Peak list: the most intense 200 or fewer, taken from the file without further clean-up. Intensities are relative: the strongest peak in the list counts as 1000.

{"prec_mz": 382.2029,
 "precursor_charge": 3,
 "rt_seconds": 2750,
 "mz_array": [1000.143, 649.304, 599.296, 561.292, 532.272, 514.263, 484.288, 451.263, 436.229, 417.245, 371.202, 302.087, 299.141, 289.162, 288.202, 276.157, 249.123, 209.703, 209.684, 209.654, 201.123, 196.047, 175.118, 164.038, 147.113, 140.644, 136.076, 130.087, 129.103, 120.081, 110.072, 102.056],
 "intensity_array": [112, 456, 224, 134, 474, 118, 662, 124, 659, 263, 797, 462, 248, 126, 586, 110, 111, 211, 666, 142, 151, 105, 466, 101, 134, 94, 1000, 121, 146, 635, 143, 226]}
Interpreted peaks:
immonium E	102.056
y1	175.118
y2	288.202
b3	371.202
y3	417.245
b4	484.288
y4-H2O	514.263
y4	532.272
Matches:
1. VRDIEDEIR: secure
Formula: C47H81N15O18
Calculated mass: 1143.5884 Da
Matched intensity: 36%
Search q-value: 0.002
Protein: 26S proteasome regulatory subunit 7 homolog A (RPT1A, Q9SSB5)
Protein positions: 2-10
Taxon: Arabidopsis thaliana
Neutral mass: 1143.587 Da
Order taken from the database: V1-D3

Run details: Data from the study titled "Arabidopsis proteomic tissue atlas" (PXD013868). Taxonomy: Arabidopsis thaliana. Conditions of this sample: strain: Columbia-0; genotype: wild type. Proteolysis: trypsin. Acquired on Q Exactive HF with HCD.